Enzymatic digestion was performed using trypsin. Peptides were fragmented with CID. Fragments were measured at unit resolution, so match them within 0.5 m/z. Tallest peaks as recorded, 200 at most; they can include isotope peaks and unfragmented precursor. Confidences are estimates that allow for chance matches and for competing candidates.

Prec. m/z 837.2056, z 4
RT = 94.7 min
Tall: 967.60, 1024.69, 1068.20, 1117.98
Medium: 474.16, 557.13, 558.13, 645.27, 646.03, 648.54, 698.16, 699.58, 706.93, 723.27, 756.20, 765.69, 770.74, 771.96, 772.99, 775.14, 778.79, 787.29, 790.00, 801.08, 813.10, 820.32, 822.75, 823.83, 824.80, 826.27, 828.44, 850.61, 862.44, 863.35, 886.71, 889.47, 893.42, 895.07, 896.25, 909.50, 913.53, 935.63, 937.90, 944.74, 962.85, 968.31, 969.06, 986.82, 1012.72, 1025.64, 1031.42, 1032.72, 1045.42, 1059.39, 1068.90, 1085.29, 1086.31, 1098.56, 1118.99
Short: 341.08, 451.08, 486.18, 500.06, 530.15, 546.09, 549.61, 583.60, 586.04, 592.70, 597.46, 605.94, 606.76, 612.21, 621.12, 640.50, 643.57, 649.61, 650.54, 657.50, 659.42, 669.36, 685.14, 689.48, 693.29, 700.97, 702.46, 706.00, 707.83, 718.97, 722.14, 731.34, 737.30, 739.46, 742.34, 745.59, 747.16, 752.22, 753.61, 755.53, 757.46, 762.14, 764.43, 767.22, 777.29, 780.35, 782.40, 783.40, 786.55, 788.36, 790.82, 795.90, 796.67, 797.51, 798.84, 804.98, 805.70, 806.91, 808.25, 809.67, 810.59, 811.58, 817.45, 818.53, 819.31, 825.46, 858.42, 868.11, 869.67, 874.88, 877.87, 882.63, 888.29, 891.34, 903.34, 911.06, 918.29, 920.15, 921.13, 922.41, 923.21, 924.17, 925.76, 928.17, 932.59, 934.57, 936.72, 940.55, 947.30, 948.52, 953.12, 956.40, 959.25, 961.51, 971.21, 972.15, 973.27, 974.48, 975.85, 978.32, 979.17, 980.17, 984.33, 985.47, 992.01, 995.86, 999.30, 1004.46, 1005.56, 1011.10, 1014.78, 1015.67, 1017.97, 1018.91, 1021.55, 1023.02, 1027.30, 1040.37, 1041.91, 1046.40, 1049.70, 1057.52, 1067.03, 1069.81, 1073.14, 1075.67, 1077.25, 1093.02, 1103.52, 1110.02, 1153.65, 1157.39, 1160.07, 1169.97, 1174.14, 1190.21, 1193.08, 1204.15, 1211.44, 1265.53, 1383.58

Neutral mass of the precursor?
The neutral mass is 3344.793 Da, from (m/z − 1.00728) × 4.

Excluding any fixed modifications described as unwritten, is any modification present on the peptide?
Yes, list carbamidomethylation on C5.

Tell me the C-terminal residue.
That is lysine (K).

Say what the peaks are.
869.67 = y15^2, 967.60 = y17^2, 1024.69 = y18^2, 1068.20 = y19^2, 1117.98 = y20^2, 1174.14 = y21^2, 645.27 = b5, 862.44 = b15^2, 648.54 = y6 or y11^2, 755.53 = b13^2 or y13^2

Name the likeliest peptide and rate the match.
1. YSPHC[Carbamidomethyl]KLLIVSNPVDILTYVAWKISGFPK - almost certain, 99%

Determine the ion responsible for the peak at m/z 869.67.
The identity of the m/z 869.67 peak is y15^2: the last 15 residues (DILTYVAWKISGFPK), charge 2+.

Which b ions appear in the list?
b5 and b15.